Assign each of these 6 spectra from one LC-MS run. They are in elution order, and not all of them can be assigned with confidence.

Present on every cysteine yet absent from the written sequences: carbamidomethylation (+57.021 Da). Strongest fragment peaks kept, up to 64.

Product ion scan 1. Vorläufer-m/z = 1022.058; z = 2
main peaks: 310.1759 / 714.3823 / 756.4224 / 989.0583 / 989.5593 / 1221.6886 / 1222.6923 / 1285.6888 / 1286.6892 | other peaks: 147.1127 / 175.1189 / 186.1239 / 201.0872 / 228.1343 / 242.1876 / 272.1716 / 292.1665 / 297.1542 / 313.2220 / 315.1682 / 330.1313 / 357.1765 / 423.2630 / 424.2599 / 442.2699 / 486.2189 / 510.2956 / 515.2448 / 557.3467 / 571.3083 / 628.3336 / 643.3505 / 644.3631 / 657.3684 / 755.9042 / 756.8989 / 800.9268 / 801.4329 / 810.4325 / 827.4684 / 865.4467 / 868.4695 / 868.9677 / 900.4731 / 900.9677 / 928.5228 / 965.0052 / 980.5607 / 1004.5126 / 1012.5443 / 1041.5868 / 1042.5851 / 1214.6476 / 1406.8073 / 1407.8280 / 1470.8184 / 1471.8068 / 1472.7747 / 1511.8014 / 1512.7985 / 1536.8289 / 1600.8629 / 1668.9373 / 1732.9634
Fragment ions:
y1 +K: 147.1127
y2 +Y: 310.1759
y3 +I: 423.2630
y4 +S: 510.2956
y5 +F: 657.3684
y6 +G: 714.3823
y7 +I: 827.4684
y8 +T: 928.5228
y9 +L: 1041.5868
y11 +PM[Oxidation]: 1285.6888
y11++: 643.3505
y13 +GK: 1470.8184
y16++ +AEE: 900.4731
b2 +LK: 242.1876
b3 +A: 313.2220
b4 +E: 442.2699
b5 +E: 571.3083
b6 +G: 628.3336
b7 +K: 756.4224
b11: 1214.6476
y2-H2O: 292.1665
y7-NH3: 810.4325
y11-CH4SO: 1221.6886
y13-CH4SO: 1406.8073
y16-CH4SO++: 868.4695
b4-H2O: 424.2599
b15-H2O: 1600.8629
b15-H2O++: 800.9268
prec-CH4SO++: 989.0583
prec-NH3++: 1012.5443
internal-EGK-H2O: 297.1542
internal-EGK: 315.1682
internal-AEE: 330.1313
b15-H2O++ M+1: 801.4329
y16-CH4SO++ M+1: 868.9677
y16++ M+1: 900.9677
prec-CH4SO++ M+1: 989.5593
y9 M+1: 1042.5851
y11-CH4SO M+1: 1222.6923
y11 M+1: 1286.6892
Interpretation: LKAEEGKPM[Oxidation]LTIGFSIYK at M+2
Est. probability: 0.95
Next best: -

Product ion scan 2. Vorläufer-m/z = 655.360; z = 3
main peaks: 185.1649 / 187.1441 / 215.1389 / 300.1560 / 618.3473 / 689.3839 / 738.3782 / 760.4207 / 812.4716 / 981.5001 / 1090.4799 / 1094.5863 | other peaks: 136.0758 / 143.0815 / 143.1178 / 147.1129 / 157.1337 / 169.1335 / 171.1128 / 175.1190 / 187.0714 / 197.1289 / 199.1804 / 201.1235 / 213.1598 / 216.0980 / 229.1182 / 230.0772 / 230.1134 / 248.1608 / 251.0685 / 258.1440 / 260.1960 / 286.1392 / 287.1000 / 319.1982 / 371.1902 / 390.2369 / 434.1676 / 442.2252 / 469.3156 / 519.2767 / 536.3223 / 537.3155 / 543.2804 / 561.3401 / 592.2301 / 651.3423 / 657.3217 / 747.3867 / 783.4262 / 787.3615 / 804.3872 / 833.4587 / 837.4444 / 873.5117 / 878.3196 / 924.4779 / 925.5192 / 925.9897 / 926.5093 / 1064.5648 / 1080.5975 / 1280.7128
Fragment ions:
y1 +K: 147.1129
y2 +L: 260.1960
y9: 1080.5975
y11 +SI: 1280.7128
y14++ +GEV: 783.4262
y17++ +GEV: 925.9897
b2 +LG: 171.1128
b3 +E: 300.1560
y3-NH3: 390.2369
a2: 143.1178
Interpretation: LGEVGEVSITKDDTLFLK
Est. probability: 0.90
Next best: -

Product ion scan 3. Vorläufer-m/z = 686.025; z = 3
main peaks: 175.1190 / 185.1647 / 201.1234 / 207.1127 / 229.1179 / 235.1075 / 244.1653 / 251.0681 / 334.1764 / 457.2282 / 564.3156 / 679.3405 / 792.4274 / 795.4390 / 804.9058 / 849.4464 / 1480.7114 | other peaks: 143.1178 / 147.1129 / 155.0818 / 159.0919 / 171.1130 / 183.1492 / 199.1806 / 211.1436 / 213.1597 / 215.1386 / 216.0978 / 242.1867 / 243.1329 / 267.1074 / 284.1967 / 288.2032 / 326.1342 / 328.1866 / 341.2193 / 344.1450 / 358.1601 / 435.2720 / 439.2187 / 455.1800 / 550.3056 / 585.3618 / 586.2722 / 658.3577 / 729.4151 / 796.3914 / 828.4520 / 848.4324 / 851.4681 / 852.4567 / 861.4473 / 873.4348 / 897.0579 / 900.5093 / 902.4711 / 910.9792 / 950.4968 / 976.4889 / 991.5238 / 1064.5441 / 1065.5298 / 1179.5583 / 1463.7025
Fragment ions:
y1 +R: 175.1190
y2 +L: 288.2032
y3 +F: 435.2720
y4 +E: 564.3156
y5 +D: 679.3405
y6 +I: 792.4274
y7 +G: 849.4464
y8 +T: 950.4968
y9 +N: 1064.5441
y10 +D: 1179.5583
y13 +GPF: 1480.7114
y14++ +K: 804.9058
y15++ +L: 861.4473
y16++ +V: 910.9792
b2 +YA: 235.1075
b3 +V: 334.1764
b9: 991.5238
y14-NH3++: 796.3914
y16-NH3++: 902.4711
a2: 207.1127
internal-AV-CO: 143.1178
internal-GP: 155.0818
internal-AV: 171.1130
internal-VL-CO: 185.1647
internal-ID-CO: 201.1234
internal-VL: 213.1597
internal-NT: 216.0978
internal-ID: 229.1179
internal-LK: 242.1867
internal-AVL: 284.1967
internal-IDE: 358.1601
Interpretation: YAVLKGPFDNTGIDEFLR at M+1
Est. probability: 0.99
Next best: -

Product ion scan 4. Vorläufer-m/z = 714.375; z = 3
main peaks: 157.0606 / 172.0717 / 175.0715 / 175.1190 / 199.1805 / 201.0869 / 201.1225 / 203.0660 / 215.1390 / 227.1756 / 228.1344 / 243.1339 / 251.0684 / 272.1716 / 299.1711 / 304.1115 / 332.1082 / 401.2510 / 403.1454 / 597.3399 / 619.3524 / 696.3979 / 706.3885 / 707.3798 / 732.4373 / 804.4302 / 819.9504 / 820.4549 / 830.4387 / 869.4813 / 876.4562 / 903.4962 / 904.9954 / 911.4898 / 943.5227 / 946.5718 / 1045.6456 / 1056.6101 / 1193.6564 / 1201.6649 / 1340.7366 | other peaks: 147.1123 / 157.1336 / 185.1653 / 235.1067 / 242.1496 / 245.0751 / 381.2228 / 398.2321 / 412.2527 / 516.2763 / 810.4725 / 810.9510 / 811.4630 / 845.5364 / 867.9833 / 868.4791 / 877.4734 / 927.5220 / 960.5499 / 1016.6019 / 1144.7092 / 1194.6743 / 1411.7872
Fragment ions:
y1 +K: 147.1123
y5: 619.3524
y6 +L: 732.4373
y7 +I: 845.5364
y8 +T: 946.5718
y9 +V: 1045.6456
y10 +V: 1144.7092
y14++: 810.4725
y15++ +D: 867.9833
y16++ +S: 911.4898
b2 +GN: 172.0717
y15++ M+1: 868.4791
Interpretation: GNFSDSLQM[Oxidation]VVTILTTNRK at M+1
Est. probability: 0.99
Next best: -

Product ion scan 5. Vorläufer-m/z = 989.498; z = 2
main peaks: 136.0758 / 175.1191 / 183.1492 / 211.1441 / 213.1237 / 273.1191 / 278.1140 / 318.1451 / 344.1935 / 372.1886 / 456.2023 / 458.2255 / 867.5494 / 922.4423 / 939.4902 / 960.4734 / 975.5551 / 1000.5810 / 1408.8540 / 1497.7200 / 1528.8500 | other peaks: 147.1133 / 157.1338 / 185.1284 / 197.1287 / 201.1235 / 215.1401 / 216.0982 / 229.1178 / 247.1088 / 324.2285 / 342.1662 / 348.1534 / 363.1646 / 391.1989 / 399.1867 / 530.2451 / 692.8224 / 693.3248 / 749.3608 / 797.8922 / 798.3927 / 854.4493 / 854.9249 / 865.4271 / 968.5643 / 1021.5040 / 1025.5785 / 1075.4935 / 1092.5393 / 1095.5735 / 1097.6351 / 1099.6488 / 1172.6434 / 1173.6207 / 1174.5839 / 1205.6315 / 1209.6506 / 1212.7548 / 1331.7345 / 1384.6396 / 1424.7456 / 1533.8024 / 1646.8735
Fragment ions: no ion series assigned
Interpretation: no reliable match

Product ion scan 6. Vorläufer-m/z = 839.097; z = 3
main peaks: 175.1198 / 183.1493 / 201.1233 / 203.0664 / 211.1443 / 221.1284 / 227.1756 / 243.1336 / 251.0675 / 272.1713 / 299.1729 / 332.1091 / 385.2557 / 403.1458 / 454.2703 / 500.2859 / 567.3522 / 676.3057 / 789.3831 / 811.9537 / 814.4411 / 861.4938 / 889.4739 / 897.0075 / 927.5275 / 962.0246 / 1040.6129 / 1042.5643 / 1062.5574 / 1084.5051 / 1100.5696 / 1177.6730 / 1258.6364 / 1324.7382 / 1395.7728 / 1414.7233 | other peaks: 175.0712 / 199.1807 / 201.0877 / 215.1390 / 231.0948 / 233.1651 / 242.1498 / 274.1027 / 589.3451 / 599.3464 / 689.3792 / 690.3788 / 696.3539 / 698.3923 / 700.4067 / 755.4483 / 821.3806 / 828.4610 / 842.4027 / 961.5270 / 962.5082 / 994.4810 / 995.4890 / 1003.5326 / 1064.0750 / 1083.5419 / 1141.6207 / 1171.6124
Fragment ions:
y1 +R: 175.1198
y6: 676.3057
y7 +I: 789.3831
y9 +TI: 1003.5326
y10 +P: 1100.5696
y11 +A: 1171.6124
y12 +S: 1258.6364
b9: 994.4810
y10-NH3: 1083.5419
b9 M+1: 995.4890
Interpretation: TAEFSPYVVFISAPTIIGNDNTR at M+3
Est. probability: 0.90
Next best: -

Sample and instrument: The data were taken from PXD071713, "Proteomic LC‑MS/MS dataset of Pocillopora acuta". Sampled organism(s): Pocillopora acuta. Sample conditions: material: whole larvae (pool of 10); time: planula larva. Digested with trypsin. Acquired on Q Exactive HF with HCD.